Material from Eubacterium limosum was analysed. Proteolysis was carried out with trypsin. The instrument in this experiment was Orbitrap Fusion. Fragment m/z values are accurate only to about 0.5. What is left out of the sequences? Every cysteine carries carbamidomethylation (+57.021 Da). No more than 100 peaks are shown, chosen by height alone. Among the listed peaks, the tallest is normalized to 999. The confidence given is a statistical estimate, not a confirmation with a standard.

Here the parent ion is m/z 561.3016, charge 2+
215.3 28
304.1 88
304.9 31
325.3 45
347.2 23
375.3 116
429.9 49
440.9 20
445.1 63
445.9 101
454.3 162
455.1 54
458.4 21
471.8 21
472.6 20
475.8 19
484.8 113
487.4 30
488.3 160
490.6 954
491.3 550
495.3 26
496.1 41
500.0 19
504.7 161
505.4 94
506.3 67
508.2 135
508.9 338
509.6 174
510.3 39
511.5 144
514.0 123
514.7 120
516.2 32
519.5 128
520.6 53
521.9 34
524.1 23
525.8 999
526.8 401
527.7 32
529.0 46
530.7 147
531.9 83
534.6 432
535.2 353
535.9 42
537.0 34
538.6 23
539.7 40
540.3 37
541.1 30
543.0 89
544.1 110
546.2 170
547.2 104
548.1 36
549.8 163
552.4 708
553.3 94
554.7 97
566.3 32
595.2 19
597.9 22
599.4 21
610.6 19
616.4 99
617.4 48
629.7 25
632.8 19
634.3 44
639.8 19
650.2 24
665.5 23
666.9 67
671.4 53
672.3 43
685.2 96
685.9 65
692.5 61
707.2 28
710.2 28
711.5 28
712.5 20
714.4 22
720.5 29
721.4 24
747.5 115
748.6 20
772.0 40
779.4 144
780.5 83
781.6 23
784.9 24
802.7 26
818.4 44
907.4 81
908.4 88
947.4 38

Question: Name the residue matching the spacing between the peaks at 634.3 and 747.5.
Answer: Gap 113.2: leucine or isoleucine (L/I), residue mass 113.1.

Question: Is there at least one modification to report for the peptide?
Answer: Modifications to report: none.

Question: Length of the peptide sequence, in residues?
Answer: Number of residues: 9.

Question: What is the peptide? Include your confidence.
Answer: LTQYQLAER [firm, 99%]

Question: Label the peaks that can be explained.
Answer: p-18^2 552.4; y7^2 454.3; y8^2 504.7; y4 or b4-18 488.3; y6 779.4; y3 375.3; b6 747.5; y5 616.4; y2 304.1; y6 M+1 780.5; y7 907.4; b3-18 325.3; b5 634.3; b7 818.4; b8 947.4; b2 215.3; y5-17 599.4; b6 M+1 748.6

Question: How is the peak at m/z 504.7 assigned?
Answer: m/z 504.7 is labelled y8^2, which refers to the last 8 residues (TQYQLAER), charge 2+.

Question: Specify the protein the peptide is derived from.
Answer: Transcriptional regulator (B2M23_03025, A0AAC9QRW5), residues 19 to 27.

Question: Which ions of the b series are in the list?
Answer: b2, b5, b6, b7 and b8.

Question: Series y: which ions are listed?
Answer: y2, y3, y5, y6, y7 and y8.